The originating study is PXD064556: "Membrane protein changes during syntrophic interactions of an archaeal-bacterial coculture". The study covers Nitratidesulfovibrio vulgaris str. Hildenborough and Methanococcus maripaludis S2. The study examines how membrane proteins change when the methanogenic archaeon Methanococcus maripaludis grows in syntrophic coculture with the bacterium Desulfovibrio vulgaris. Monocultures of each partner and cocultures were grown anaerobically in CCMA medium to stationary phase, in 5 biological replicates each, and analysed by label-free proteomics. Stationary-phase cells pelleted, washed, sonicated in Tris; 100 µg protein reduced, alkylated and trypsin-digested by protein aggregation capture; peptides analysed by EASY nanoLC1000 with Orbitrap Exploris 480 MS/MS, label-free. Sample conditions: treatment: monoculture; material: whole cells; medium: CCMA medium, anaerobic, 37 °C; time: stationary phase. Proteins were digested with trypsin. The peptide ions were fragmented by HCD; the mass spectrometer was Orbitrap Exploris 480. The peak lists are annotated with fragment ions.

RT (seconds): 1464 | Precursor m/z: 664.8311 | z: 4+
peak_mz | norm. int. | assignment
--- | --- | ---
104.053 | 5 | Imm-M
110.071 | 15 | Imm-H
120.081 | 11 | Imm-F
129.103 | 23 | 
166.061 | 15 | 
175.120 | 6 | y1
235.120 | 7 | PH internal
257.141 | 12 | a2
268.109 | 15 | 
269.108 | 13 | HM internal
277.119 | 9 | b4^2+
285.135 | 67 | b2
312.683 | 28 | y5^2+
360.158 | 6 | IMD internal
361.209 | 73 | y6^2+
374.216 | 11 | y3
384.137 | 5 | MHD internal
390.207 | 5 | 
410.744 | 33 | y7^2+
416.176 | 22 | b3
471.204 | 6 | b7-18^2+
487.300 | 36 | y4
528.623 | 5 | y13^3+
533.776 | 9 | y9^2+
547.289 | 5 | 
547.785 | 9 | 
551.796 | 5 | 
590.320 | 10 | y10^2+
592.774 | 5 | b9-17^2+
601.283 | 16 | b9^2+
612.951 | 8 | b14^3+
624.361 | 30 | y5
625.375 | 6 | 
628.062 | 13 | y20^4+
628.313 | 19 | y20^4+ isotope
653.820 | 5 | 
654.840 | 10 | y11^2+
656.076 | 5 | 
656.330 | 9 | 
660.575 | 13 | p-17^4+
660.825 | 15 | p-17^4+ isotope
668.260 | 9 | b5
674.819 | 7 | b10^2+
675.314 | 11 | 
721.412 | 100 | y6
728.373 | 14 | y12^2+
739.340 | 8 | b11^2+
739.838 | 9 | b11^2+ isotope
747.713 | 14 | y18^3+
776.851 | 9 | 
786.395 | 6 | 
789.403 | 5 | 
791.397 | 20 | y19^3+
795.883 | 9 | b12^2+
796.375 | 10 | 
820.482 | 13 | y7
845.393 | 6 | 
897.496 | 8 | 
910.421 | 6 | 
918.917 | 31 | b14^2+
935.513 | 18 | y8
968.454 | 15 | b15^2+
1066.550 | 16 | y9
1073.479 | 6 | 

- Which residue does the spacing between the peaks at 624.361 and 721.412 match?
  They sit 97.051 apart, and that matches proline (P) (residue mass 97.053).

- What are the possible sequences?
  FHMHDKYNKFEIMDVPHLQAR
Estimated probability: 0.99